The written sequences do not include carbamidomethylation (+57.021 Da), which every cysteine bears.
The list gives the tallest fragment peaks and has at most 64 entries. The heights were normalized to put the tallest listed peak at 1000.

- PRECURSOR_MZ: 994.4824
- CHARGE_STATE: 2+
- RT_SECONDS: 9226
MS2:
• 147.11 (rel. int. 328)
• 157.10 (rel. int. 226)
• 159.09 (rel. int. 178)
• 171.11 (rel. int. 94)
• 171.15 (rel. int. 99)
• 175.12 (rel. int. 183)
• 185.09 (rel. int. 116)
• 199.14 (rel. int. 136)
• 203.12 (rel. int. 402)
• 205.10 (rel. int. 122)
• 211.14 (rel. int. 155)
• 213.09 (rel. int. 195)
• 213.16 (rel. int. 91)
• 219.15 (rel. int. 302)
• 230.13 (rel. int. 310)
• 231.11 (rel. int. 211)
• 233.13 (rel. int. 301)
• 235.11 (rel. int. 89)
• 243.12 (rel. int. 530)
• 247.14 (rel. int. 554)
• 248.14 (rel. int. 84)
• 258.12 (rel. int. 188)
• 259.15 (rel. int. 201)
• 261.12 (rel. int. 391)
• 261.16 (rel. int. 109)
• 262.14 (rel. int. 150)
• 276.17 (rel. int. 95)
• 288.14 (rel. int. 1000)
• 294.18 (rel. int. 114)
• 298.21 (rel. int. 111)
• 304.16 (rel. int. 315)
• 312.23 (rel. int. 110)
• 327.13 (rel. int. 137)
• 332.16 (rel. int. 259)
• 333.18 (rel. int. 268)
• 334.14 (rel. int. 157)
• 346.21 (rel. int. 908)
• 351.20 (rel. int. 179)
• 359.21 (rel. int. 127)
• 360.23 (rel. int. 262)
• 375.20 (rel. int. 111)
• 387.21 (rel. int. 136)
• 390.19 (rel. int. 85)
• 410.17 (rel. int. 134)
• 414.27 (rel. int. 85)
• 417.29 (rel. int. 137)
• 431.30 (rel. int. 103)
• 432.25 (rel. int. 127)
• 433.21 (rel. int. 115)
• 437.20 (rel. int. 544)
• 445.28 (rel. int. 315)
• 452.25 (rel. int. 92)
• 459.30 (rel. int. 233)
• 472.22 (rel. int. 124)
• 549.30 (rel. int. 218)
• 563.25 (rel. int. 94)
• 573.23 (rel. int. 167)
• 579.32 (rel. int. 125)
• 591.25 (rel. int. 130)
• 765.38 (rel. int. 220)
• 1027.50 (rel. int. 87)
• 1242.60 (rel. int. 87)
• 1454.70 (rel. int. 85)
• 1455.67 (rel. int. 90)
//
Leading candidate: GVMVFPDGGTYVGEFVADK
Estimated confidence: near certain
Modified residues: none
Monoisotopic mass: 1986.9397 Da
Error: +5.3 ppm
Intensity explained: 25%
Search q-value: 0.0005
Taxon: Chlamydomonas reinhardtii
Residues the ladder does not order: G1-V2, F5-D7, G8-T10, Y11-V12, G13-E14
Assignments:
288.14  b_3
147.11  y_1
333.18  y_3
157.10  b_2
765.38  y_7
334.14  GEF internal
262.14  y_2
327.13  PDGG internal
387.21  b_4
591.25  PDGGTY internal
359.21  a_4
432.25  y_4
579.32  y_5
433.21  VGEF internal
1027.50  y_9
1242.60  y_12

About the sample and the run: Organism: Chlamydomonas reinhardtii. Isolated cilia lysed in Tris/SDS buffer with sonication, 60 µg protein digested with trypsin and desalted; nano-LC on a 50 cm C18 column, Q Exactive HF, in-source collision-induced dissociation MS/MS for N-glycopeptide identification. Recorded for this sample: strain: M32; genotype: wild type; material: isolated cilia. The digesting enzyme was trypsin. MS instrument: Q Exactive HF | fragmentation: HCD.